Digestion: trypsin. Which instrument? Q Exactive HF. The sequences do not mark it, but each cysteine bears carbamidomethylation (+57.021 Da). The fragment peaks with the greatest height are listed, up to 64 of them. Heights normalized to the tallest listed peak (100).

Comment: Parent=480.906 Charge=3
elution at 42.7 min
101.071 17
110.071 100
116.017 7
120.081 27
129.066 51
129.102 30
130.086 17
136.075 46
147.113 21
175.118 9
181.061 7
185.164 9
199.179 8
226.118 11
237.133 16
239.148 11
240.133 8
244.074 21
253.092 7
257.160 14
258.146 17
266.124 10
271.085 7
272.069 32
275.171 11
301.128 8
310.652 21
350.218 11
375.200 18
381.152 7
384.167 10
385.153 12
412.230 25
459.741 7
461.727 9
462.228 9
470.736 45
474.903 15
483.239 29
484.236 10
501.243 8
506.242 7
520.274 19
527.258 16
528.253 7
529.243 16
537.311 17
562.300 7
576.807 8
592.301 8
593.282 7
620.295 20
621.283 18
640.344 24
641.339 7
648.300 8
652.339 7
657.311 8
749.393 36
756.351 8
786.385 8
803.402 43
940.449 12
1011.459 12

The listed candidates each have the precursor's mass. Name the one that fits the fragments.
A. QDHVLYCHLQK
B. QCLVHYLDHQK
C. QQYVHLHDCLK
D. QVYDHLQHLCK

Final answer: B, QCLVHYLDHQK. Compare the matched b and y ions: 3 for A, 11 for B, 2 for C and 1 for D.

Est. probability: 99%
Fragment annotation:
a1 101.071
immonium H 110.071
y1-H2O 129.102
y1-NH3 130.086
immonium Y 136.075
y1 147.113
int VH 237.133
int DH 253.092
y2-H2O 257.160
y2-NH3 258.146
int HQ 266.124
b2-H2O 271.085
b2-NH3 272.069
y2 275.171
int HY 301.128
b5-H2O²⁺ 310.652
int LVH 350.218
int DHQ 381.152
b3-H2O 384.167
b3-NH3 385.153
y3 412.230
y7-H2O²⁺ 461.727
y7-NH3²⁺ 462.228
y7²⁺ 470.736
parent-H2O³⁺ 474.903
b4-H2O 483.239
b4 501.243
b8-H2O²⁺ 506.242
y8²⁺ 520.274
y4 527.258
int HYLD 529.243
y9²⁺ 576.807
b5-H2O 620.295
b5-NH3 621.283
y5 640.344
y6-NH3 786.385
y6 803.402
y7 940.449
b8-H2O 1011.459